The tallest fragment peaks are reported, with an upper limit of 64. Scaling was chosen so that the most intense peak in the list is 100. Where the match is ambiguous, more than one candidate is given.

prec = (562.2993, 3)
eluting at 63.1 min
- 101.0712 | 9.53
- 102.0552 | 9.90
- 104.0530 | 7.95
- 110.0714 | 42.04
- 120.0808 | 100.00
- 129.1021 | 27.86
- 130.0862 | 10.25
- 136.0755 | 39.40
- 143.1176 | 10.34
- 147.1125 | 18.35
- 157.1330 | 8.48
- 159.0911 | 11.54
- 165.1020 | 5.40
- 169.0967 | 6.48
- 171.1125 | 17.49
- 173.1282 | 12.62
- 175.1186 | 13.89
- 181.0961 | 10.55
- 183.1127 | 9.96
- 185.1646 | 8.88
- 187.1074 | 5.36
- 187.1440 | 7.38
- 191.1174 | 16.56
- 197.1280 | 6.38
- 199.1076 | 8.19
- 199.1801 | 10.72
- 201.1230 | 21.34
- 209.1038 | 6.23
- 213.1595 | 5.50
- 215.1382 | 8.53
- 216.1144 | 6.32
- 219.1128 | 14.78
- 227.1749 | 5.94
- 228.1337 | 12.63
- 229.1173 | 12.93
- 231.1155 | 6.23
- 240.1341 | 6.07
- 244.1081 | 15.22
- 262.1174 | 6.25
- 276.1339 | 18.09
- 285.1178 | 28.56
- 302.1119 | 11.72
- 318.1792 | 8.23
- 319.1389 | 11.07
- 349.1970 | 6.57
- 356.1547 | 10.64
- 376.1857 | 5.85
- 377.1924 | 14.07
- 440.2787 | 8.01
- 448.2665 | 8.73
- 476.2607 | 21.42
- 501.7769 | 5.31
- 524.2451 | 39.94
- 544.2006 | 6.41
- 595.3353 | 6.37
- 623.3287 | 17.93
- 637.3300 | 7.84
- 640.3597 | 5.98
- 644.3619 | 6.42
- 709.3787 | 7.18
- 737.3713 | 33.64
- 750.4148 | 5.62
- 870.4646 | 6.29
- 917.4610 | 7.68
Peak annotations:
102.0552: Imm-E
110.0714: Imm-H
120.0808: Imm-F
136.0755: Imm-Y
169.0967: PA internal
171.1125: PT-CO internal
181.0961: PT-H2O internal
187.1440: TL-CO internal
197.1280: TL-H2O internal
199.1076: PT internal
199.1801: LL-CO internal
209.1038: AH internal
215.1382: TL internal
227.1749: LL internal
240.1341: PAA internal
262.1174: FN internal
285.1178: y2
349.1970: a3
356.1547: y3
377.1924: b3
448.2665: a4
476.2607: b4
524.2451: y5
595.3353: a5
623.3287: b5
637.3300: y6
709.3787: a6
737.3713: b6
750.4148: y7
917.4610: b8-H2O
Potential peptides:
#1 RGYVFNPTLLPAAHE (very strong)
Modifications: none; Molecular formula: C78H117N21O21; Precursor error: +1.6 ppm; Matched intensity: 58%; Bond coverage: 9 of 14; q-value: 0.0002; Protein match: Smr domain-containing protein (Dmel\CG7139, Q9XZ11); Location: 150-164; Neutral mass: 1683.876 Da; Peptide ends: one end was not made by the enzyme; Residues whose order the peaks leave open: R1-Y3, P7-T8, P11-A12, H14-E15

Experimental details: Species sampled: Drosophila melanogaster. The protein sample was treated with trypsin for digestion. The peptide ions were fragmented by HCD; the mass spectrometer was Q Exactive.